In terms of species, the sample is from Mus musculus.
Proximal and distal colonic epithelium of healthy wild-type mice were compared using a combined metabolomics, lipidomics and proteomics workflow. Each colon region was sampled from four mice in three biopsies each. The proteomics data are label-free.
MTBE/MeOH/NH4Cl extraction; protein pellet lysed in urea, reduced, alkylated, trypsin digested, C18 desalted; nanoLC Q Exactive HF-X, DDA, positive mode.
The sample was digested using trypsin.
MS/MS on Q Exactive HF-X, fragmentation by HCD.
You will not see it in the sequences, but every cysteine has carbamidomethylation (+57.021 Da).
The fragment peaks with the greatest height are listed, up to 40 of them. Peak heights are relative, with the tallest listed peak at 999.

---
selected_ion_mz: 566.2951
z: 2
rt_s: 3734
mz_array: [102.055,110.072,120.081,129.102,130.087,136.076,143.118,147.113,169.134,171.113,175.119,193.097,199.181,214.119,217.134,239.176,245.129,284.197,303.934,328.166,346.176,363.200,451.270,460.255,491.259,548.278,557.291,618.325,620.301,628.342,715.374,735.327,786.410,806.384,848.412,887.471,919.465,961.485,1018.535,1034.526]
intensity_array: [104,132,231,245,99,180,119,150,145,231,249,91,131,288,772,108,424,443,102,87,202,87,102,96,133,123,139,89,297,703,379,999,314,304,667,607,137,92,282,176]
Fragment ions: immonium F 120.081, y1+ 175.119, a2+ 217.134, b2+ 245.129, b3-H2O+ 328.166, b3+ 346.176, y3+ 363.200, y4+ 460.255, prec-H2O++ 557.291, y6+ 628.342, y7+ 715.374, y8+ 786.410, y10+ 1034.526
Interpretation: PFTASPAPSTR
Match probability: 0.99
Modifications: none
Intensity explained: 38%
Protein: PDZ and LIM domain protein 1 (Pdlim1, O70400)
Protein positions: 126-136
Species: Mus musculus
Measured neutral mass: 1130.576 Da
Termini: one end was not made by the enzyme
Residues whose order the peaks leave open: P6-A7, S9-T10